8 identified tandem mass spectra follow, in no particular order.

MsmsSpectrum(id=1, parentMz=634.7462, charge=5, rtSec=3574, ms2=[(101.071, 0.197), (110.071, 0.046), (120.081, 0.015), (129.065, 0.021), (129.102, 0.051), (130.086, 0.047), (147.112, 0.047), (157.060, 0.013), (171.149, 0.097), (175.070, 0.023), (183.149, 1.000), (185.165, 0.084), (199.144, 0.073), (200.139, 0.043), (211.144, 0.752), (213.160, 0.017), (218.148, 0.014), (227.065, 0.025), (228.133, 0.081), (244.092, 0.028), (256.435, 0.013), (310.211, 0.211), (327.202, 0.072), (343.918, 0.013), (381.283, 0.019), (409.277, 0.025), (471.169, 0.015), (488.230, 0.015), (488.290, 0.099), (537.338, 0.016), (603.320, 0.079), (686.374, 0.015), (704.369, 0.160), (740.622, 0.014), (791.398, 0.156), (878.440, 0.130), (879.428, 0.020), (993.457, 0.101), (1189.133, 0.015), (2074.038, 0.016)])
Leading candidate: PLVVQVPTFARRSNVLTGLQDSSTDNRAK - 90%
Mods: none
Bond coverage: 11 of 28
Protein's organism: Homo sapiens
Neutral mass: 3168.695 Da
Order taken from the database: P1-L2, V6-Q20, D21-S22, N26-R27
Fragment ions:
147.112,y1
218.148,y2
488.290,y4
603.320,y5
704.369,y6
791.398,y7
993.457,y9
211.144,b2
310.211,b3
409.277,b4
537.338,b5
129.102,y1-H2O
130.086,y1-NH3
200.139,y2-H2O
488.230,y9-H2O^2
183.149,a2
381.283,a4
157.060,int(SS-H2O)
171.149,int(VV-CO)
175.070,int(SS)
185.165,int(LV-CO)
199.144,int(VV)
213.160,int(LV)
228.133,int(VQ)
244.092,int(QD)
327.202,int(VVQ)
101.071,imm. Q
120.081,imm. F

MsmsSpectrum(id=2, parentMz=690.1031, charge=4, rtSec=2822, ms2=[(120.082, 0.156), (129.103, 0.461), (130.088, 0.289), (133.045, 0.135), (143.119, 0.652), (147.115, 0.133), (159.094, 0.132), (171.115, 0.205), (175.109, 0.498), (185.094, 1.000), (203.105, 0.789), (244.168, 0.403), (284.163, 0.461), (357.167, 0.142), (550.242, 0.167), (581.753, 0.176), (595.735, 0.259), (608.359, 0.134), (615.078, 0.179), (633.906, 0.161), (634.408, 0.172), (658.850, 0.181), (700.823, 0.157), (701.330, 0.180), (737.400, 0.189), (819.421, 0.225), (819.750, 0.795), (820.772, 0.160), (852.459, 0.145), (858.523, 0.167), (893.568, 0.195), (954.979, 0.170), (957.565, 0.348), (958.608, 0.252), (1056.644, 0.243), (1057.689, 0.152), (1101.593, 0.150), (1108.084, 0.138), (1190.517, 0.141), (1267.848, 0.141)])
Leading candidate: TTVPC(+57.02)VTHAGFC(+57.02)C(+57.02)PLVVTM(+15.99)RPIPK - 90%
Mods: carbamidomethylation on C5, carbamidomethylation on C12, carbamidomethylation on C13 and oxidation on M19
Bond coverage: 6 of 23
Protein's organism: Homo sapiens
Neutral mass: 2756.383 Da
Order taken from the database: P4-L15, V17-I22
Fragment ions:
147.115,y1
244.168,y2
957.565,y8
1056.644,y9
819.421,y21^3
203.105,b2
129.103,y1-H2O
130.088,y1-NH3
893.568,y8-CH4SO
185.094,b2-H2O
284.163,b3-H2O
175.109,a2
120.082,imm. F
133.045,imm. C(cam)

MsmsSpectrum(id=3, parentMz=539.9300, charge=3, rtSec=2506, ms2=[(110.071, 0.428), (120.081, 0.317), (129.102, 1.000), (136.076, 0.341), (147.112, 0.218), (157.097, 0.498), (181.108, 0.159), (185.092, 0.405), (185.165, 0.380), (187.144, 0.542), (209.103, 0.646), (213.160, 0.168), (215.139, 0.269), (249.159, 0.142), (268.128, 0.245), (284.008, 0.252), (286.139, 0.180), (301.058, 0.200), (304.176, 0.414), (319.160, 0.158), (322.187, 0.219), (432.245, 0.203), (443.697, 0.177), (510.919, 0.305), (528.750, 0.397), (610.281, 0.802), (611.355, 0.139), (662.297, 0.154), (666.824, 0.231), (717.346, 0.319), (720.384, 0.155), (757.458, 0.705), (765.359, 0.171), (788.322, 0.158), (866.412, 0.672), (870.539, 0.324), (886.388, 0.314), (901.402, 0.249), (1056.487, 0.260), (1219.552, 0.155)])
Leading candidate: SPTLYGISHDDLKGD - 99%
Mods: none
Bond coverage: 9 of 14
Protein's organism: Homo sapiens
Neutral mass: 1616.768 Da
Order taken from the database: G6-I7, S8-H9, K13-D15
Fragment ions:
319.160,y3
432.245,y4
662.297,y6
886.388,y8
443.697,y8^2
1056.487,y10
528.750,y10^2
1219.552,y11
610.281,y11^2
666.824,y12^2
717.346,y13^2
510.919,y14^3
185.092,b2
286.139,b3
268.128,b3-H2O
157.097,a2
187.144,int(TL-CO)
215.139,int(TL)
110.071,imm. H
136.076,imm. Y

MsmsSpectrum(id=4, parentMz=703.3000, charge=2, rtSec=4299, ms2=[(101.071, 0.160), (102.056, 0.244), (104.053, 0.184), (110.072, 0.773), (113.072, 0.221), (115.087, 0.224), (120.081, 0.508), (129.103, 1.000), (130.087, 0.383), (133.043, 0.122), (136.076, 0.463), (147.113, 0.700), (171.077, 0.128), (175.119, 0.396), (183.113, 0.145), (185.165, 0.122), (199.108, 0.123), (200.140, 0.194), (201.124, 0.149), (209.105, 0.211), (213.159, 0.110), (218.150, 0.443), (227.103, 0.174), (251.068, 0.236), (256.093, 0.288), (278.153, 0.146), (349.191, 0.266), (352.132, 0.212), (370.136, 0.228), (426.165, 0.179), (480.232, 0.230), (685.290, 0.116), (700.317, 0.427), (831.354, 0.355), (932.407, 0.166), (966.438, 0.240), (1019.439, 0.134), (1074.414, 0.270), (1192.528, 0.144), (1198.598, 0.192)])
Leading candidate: R(+0.98)DNSTMGYMMAK - 95%
Mods: citrullination on R1
Bond coverage: 8 of 11
Neutral mass: 1404.585 Da
Order taken from the database: R1-N3, G7-Y8
Fragment ions:
147.113,y1
218.150,y2
349.191,y3
480.232,y4
700.317,y6
831.354,y7
932.407,y8
1019.439,y9
129.103,y1-H2O
130.087,y1-NH3
200.140,y2-H2O
201.124,y2-NH3
256.093,b2-NH3
370.136,b3-NH3
352.132,int(MGY)
104.053,imm. M
136.076,imm. Y

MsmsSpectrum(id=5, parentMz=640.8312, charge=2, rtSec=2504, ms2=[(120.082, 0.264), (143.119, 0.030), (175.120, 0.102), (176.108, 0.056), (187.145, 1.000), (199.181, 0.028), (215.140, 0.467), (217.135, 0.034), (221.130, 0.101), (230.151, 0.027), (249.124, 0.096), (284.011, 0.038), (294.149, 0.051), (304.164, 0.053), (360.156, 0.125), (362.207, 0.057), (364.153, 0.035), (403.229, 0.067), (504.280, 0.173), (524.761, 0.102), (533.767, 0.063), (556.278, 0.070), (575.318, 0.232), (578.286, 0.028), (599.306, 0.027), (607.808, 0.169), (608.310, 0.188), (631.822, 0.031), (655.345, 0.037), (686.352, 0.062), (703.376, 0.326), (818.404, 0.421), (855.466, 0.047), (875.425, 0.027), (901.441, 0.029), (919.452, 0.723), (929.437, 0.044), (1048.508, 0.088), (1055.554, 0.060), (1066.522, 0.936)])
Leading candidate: TLFTDQATVER - 99%
Mods: none
Bond coverage: 9 of 10
Protein's organism: Homo sapiens
Neutral mass: 1279.648 Da
Order taken from the database: T1-L2
Fragment ions:
175.120,y1
304.164,y2
403.229,y3
504.280,y4
575.318,y5
703.376,y6
818.404,y7
919.452,y8
1066.522,y9
533.767,y9^2
215.140,b2
362.207,b3
578.286,b5
686.352,y6-NH3
901.441,y8-H2O
1048.508,y9-H2O
524.761,y9-H2O^2
187.145,a2
631.822,precursor-H2O^2
221.130,int(FT-CO)
249.124,int(FT)
364.153,int(FTD)
120.082,imm. F

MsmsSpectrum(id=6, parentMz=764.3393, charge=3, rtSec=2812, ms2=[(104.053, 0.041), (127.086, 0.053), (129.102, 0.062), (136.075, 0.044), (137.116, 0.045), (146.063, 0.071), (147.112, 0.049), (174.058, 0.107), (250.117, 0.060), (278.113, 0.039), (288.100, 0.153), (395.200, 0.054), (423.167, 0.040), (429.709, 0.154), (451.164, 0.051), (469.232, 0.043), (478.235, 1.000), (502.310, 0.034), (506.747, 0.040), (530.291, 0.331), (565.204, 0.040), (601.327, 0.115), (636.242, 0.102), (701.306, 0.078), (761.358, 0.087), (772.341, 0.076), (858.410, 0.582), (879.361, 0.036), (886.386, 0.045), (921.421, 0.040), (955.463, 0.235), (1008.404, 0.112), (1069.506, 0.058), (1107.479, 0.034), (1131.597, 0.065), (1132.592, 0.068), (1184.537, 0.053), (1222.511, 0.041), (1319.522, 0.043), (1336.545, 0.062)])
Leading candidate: (+42.01)-MNYNAKDEVDGGPPC(+57.02)APGGTAK - 99%
Mods: acetylation on the N-terminus and carbamidomethylation on C15
Bond coverage: 16 of 21
Protein's organism: Homo sapiens
Neutral mass: 2289.996 Da
Order taken from the database: K6-D7, P17-A21
Fragment ions:
147.112,y1
530.291,y6
601.327,y7
761.358,y8
858.410,y9
429.709,y9^2
955.463,y10
478.235,y10^2
506.747,y11^2
1069.506,y12
1184.537,y13
174.058,b1
288.100,b2
451.164,b3
565.204,b4
636.242,b5
879.361,b7
1008.404,b8
1107.479,b9
1222.511,b10
1336.545,b12
129.102,y1-H2O
469.232,y10-H2O^2
1319.522,b12-NH3
146.063,a1
423.167,a3
250.117,int(NY-CO)
278.113,int(NY)
104.053,imm. M
136.075,imm. Y

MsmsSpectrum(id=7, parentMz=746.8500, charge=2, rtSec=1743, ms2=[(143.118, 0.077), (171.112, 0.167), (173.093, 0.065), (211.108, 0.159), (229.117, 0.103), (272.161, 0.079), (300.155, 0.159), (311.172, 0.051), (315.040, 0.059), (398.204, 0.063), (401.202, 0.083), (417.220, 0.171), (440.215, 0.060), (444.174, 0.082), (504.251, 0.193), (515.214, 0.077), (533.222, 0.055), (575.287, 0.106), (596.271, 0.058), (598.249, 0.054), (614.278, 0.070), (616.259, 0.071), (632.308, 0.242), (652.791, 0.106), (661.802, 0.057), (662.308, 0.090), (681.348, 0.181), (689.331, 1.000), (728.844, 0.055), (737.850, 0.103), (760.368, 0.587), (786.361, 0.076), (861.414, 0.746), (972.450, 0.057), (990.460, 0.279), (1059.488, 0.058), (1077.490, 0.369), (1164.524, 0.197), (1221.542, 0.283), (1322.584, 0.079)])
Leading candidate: VATGSSETAGGASGGGAR - 99%
Mods: none
Bond coverage: 12 of 17
Protein's organism: Homo sapiens
Neutral mass: 1491.685 Da
Order taken from the database: V1-A2, G14-R18
Fragment ions:
417.220,y5
504.251,y6
575.287,y7
632.308,y8
689.331,y9
760.368,y10
861.414,y11
990.460,y12
1077.490,y13
1164.524,y14
1221.542,y15
1322.584,y16
661.802,y16^2
171.112,b2
272.161,b3
972.450,y12-H2O
1059.488,y13-H2O
652.791,y16-H2O^2
311.172,b4-H2O
398.204,b5-H2O
614.278,b7-H2O
786.361,b9-H2O
143.118,a2
737.850,precursor-H2O^2
173.093,int(AT)
662.308,y16^2+i

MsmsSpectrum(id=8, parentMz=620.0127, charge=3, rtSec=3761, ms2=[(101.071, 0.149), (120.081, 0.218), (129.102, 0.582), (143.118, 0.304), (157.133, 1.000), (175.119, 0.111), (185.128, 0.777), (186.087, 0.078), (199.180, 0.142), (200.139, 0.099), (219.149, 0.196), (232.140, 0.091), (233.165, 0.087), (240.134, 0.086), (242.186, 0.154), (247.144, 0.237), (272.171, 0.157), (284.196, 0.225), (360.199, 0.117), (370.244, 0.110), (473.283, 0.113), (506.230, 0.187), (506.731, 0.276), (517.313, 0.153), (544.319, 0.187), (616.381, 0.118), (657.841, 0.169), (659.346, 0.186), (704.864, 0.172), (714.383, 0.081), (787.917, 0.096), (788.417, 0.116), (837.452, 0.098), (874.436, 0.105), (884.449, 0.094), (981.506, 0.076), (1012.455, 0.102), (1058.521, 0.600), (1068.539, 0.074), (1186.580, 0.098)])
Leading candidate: AIVFIKQPSSQDALQGR - 99%
Mods: none
Bond coverage: 13 of 16
Protein's organism: Homo sapiens
Neutral mass: 1857.016 Da
Order taken from the database: A1-I2, P8-S9, S10-Q11
Fragment ions:
175.119,y1
232.140,y2
360.199,y3
473.283,y4
544.319,y5
659.346,y6
874.436,y8
1058.521,y10
1186.580,y11
657.841,y12^2
714.383,y13^2
787.917,y14^2
837.452,y15^2
185.128,b2
284.196,b3
157.133,a2
186.087,int(QG)
219.149,int(VF-CO)
242.186,int(IK)
247.144,int(VF)
370.244,int(IKQ)
517.313,int(FIKQ)
101.071,imm. Q
120.081,imm. F
788.417,y14^2+i

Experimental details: The analysed material came from Homo sapiens. Fragmentation technique: HCD.